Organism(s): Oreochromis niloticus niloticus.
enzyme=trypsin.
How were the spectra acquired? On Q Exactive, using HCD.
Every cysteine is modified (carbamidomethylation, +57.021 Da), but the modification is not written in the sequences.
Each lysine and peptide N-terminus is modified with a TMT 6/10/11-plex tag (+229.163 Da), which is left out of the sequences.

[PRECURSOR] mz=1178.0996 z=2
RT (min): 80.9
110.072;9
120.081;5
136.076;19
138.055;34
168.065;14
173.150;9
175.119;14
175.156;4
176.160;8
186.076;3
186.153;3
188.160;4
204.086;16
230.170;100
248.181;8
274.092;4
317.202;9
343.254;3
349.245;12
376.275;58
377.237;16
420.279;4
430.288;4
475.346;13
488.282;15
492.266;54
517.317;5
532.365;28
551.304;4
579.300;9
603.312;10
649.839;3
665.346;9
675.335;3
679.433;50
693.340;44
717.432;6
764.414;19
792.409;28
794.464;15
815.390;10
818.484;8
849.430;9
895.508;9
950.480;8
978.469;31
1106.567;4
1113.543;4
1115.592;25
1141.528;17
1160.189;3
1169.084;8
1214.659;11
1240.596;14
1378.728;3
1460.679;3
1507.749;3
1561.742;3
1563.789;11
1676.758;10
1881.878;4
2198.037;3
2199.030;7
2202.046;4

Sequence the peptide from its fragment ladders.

The precursor at m/z 1178.0996, charge 2+, has a neutral mass of 2354.185 Da.

Take water plus a proton (19.018) as the start and read the y series from the C-terminus:
y1 376.275: +357.257 = K(+229.16)
y2 475.346: +99.071 = V
y3 532.365: +57.019 = G
y4 679.433: +147.068 = F
y5 794.464: +115.031 = D
y6 895.508: +101.044 = T
y8 1115.592: +220.084 = a mass that would fit G + Y
y9 1214.659: +99.067 = V
y? 1563.789: +349.130 = a mass that would fit W + Y
MH+ minus the last y ion: 791.40 = a gap, left open

b-ion series, N-terminus onward, starting at 1.007 (a proton):
b1 377.237: +376.230 = F with the terminal +229.16
b2 492.266: +115.029 = D
b3 579.300: +87.034 = S
b4 693.340: +114.040 = N
b5 792.409: +99.069 = V
b6 849.430: +57.021 = G
b7 978.469: +129.039 = E
b8 1141.528: +163.059 = Y
b9 1240.596: +99.068 = V
b11 1460.679: +220.083 = a mass that would fit G + Y
b12 1561.742: +101.063 = T
b13 1676.758: +115.016 = D

The steps fix FDSNVGEYV[220.083 Da]TDFGVK, where a mass stands for residues that they leave open.

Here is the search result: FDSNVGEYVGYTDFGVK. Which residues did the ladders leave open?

Gap 220.083 -> GY (220.085)
Whole peptide: calculated 2354.184 Da, measured 2354.185.

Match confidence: 99%
Ions assigned:
* 376.275 = y1
* 475.346 = y2
* 532.365 = y3
* 679.433 = y4
* 794.464 = y5
* 895.508 = y6
* 1115.592 = y8
* 1214.659 = y9
* 1563.789 = y12
* 377.237 = b1
* 492.266 = b2
* 579.300 = b3
* 693.340 = b4
* 792.409 = b5
* 849.430 = b6
* 978.469 = b7
* 1141.528 = b8
* 1240.596 = b9
* 1460.679 = b11
* 1561.742 = b12
* 1676.758 = b13
* 675.335 = b4-H2O
* 349.245 = a1
* 551.304 = a3
* 665.346 = a4
* 764.414 = a5
* 950.480 = a7
* 1113.543 = a8
* 1169.084 = precursor-H2O++
* 120.081 = immonium F
* 136.076 = immonium Y
* 230.170 = intact tag
Likely interfering peptide: SLSSLTYSSLCIPDDIAER [z=2] - y1 175.119, b2 430.288, y4 488.282, b3 517.317, y5 603.312, b5 717.432, y7 815.390, b6 818.484